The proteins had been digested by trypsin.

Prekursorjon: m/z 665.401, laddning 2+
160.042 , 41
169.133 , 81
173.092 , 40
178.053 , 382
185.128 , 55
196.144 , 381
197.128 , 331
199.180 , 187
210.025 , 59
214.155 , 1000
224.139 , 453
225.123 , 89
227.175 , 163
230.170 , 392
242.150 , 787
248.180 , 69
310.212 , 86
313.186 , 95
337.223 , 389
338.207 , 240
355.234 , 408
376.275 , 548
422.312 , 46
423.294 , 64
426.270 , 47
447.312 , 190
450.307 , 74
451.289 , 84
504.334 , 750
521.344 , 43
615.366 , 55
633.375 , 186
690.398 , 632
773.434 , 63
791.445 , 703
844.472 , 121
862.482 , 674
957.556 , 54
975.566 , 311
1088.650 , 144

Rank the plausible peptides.
QIIIATGEGAK[+229.1629] (99%)

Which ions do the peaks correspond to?
int AT at 173.09; int IA at 185.13; int II-CO at 199.18; a2 at 214.16; b2-H2O at 224.14; b2-NH3 at 225.12; int II at 227.18; tag ion at 230.17; b2 at 242.15; b3-H2O at 337.22; b3-NH3 at 338.21; b3 at 355.23; y1 at 376.28; y2 at 447.31; b4-H2O at 450.31; b4-NH3 at 451.29; y3 at 504.33; b5-H2O at 521.34; y4-H2O at 615.37; y4 at 633.38; y5 at 690.40; y6-H2O at 773.43; y6 at 791.45; y7-H2O at 844.47; y7 at 862.48; y8-H2O at 957.56; y8 at 975.57; y9 at 1088.65

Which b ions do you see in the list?
b2 and b3.

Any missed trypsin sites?
None present.